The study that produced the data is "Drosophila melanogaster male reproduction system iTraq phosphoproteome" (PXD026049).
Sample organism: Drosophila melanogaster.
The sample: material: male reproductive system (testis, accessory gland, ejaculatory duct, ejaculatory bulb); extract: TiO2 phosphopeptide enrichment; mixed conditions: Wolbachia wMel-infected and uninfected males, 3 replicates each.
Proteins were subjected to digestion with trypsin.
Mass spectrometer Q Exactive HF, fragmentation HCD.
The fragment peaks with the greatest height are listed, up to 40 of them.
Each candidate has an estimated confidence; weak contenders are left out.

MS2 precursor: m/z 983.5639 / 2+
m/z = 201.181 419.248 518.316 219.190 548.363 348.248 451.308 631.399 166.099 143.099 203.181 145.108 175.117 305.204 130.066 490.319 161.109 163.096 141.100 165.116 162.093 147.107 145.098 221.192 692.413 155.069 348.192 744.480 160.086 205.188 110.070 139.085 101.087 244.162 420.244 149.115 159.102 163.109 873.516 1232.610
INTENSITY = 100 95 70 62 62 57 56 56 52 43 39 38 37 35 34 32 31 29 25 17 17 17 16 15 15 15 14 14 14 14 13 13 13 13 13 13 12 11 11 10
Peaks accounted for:
451.308 y1 +K(itraq8)
548.363 y2 +P
692.413 y4 +GS
419.248 b1 +(itraq8)-N
518.316 b2 +V
631.399 b3 +I
744.480 b4 +I
873.516 b5 +E
490.319 a2
Best match: (itraq8)-NVIIEQSWGSPK(itraq8), 99%
Mods: an iTRAQ 8-plex tag on the N-terminus and an iTRAQ 8-plex tag on K12; Error: -0.6 ppm; Bonds covered: 8 of 11; Measured neutral mass: 1965.113 Da; Residues whose order the peaks leave open: Q6-W8, G9-S10